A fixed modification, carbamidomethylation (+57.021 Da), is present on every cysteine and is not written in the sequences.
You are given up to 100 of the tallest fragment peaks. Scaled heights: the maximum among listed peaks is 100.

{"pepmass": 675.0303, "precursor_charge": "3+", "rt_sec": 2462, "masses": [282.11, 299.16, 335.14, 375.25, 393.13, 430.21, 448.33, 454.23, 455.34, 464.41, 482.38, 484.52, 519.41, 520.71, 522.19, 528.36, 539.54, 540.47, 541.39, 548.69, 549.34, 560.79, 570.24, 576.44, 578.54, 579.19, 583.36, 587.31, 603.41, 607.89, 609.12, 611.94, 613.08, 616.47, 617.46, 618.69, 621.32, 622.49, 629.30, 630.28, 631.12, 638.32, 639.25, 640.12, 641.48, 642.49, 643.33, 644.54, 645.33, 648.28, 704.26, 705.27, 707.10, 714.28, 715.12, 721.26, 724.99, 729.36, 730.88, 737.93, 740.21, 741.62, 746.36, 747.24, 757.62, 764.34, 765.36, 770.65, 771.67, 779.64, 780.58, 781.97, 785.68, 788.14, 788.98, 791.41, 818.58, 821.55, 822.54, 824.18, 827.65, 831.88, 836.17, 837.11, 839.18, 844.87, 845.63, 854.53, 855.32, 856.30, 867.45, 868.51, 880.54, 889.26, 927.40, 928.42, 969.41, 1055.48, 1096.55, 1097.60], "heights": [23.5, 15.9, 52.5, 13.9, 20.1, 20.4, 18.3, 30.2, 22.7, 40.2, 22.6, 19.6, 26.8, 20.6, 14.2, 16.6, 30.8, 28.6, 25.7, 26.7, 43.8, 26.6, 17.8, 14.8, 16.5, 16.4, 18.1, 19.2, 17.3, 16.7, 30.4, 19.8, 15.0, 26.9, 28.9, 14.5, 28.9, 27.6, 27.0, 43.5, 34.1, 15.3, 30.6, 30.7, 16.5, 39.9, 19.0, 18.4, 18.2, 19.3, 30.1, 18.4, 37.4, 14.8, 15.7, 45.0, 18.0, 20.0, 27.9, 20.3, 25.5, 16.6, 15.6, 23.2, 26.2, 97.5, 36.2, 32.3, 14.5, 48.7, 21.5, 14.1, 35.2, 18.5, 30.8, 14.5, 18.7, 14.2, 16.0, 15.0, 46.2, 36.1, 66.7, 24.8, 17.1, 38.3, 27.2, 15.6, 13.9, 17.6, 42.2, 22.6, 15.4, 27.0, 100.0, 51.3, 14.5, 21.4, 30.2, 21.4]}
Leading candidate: KVLLSYYTQYSQTISTK, probability 99%
Modifications: none
Molecular formula: C93H147N21O29
Calculated monoisotopic mass: 2022.0674 Da
Mass error: +0.8 ppm
Bond coverage: 9 of 16
Taxon: Homo sapiens
Observed mass: 2022.069 Da
Labelled peaks: y3+ = 335.14, y4-H2O+ = 430.21, y4+ = 448.33, b4+ = 454.23, y8++ = 464.41, y9++ = 528.36, b9++ = 548.69, y5+ = 549.34, b10++ = 630.28, b6+ = 704.26, b12++ = 737.93, y7-H2O+ = 746.36, y7+ = 764.34, y7+ M+1 = 765.36, y13++ = 785.68, b14++ = 844.87, b7+ = 867.45, b7+ M+1 = 868.51, y8+ = 927.40, y8+ M+1 = 928.42, y9+ = 1055.48, b9+ = 1096.55, b9+ M+1 = 1097.60

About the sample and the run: The biological material was derived from Homo sapiens. Proteins were cut into peptides with trypsin. Recorded on LTQ Orbitrap Velos. Expect fragment mass errors of up to 0.5 m/z.